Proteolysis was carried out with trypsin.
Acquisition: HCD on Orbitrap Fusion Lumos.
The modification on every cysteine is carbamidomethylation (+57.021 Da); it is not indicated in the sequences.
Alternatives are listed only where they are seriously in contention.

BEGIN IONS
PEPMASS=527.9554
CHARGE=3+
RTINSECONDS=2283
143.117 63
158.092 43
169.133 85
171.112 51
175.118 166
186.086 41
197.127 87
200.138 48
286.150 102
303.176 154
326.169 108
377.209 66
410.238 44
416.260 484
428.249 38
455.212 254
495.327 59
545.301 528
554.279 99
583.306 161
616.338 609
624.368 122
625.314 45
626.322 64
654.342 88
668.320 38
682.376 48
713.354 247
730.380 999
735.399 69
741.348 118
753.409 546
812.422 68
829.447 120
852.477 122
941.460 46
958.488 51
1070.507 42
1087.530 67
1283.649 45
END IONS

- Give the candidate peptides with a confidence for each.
  VAKPVEEVNAEIQR
ID confidence: high

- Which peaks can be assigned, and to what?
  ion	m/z
a2	143.117
y1-17	158.092
int(PV-28)	169.133
b2	171.112
y1	175.118
int(NA)	186.086
int(PV)	197.127
int(AK)	200.138
y2-17	286.150
y2	303.176
int(PVE)	326.169
b7^2	377.209
y3	416.260
int(PVEE)	455.212
b5	495.327
y4	545.301
int(PVEEV)	554.279
y5	616.338
b6	624.368
int(PVEEVN)	668.320
y6-17	713.354
y6	730.380
b7-18	735.399
b7	753.409
y7-17	812.422
y7	829.447
b8	852.477
y8-17	941.460
y8	958.488
y9-17	1070.507
y9	1087.530
y11	1283.649